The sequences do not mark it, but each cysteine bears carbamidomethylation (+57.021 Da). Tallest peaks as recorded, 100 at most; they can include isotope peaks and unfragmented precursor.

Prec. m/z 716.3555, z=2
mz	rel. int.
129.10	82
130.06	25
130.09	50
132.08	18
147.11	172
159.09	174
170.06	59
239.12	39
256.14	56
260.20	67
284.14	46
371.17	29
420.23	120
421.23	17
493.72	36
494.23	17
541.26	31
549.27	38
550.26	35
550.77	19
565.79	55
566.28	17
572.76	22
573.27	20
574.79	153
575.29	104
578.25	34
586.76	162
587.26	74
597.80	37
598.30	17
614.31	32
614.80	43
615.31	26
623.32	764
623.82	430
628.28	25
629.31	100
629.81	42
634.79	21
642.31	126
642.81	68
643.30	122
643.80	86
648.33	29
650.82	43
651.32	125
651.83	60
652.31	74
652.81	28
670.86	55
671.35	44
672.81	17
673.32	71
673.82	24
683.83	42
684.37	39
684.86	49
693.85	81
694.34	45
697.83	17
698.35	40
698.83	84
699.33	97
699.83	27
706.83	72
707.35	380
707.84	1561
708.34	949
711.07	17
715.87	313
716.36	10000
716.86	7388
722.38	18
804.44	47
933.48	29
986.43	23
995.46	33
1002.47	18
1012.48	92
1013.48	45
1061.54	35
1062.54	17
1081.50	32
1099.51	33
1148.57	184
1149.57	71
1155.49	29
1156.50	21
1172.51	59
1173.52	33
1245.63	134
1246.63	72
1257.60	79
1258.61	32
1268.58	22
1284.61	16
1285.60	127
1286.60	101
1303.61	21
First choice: WPSQERVECIK
How sure: almost certain, 99%
Alternative assignments: nothing close
Error: -0.8 ppm
Share of listed intensity explained: 91%
Backbone bonds with an ion: 10 of 10
Residues the ladder does not order: none
Fragment annotation: 129.10 [y1-H2O] | 130.09 [y1-NH3] | 147.11 [y1] | 159.09 [W immonium] | 256.14 [a2] | 260.20 [y2] | 284.14 [b2] | 371.17 [b3] | 420.23 [y3] | 421.23 [y3 iso1] | 549.27 [y4] | 565.79 [y9-H2O(2+)] | 574.79 [y9(2+)] | 575.29 [y9(2+) iso1] | 578.25 [b9-NH3(2+)] | 586.76 [b9(2+)] | 587.26 [b9(2+) iso1] | 598.30 [internal PSQER] | 614.31 [y10-H2O(2+)] | 614.80 [y10-NH3(2+)] | 623.32 [y10(2+)] | 623.82 [y10(2+) iso1] | 634.79 [b10-NH3(2+)] | 643.30 [b10(2+)] | 643.80 [b10(2+) iso1] | 648.33 [y5] | 707.35 [precursor-H2O(2+)] | 707.84 [precursor-NH3(2+)] | 708.34 [precursor-NH3(2+) iso1] | 716.36 [precursor(2+)] | 716.86 [precursor(2+) iso1] | 804.44 [y6] | 933.48 [y7] | 995.46 [b8-NH3] | 1012.48 [b8] | 1013.48 [b8 iso1] | 1061.54 [y8] | 1062.54 [y8 iso1] | 1148.57 [y9] | 1149.57 [y9 iso1] | 1155.49 [b9-NH3] | 1156.50 [b9-NH3 iso1] | 1172.51 [b9] | 1173.52 [b9 iso1] | 1245.63 [y10] | 1246.63 [y10 iso1] | 1257.60 [a10] | 1258.61 [a10 iso1] | 1268.58 [b10-NH3] | 1285.60 [b10] | 1286.60 [b10 iso1]

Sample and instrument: Recorded for this sample: run type: standard. Fragmentation type: HCD. The sample consists of synthetic peptides.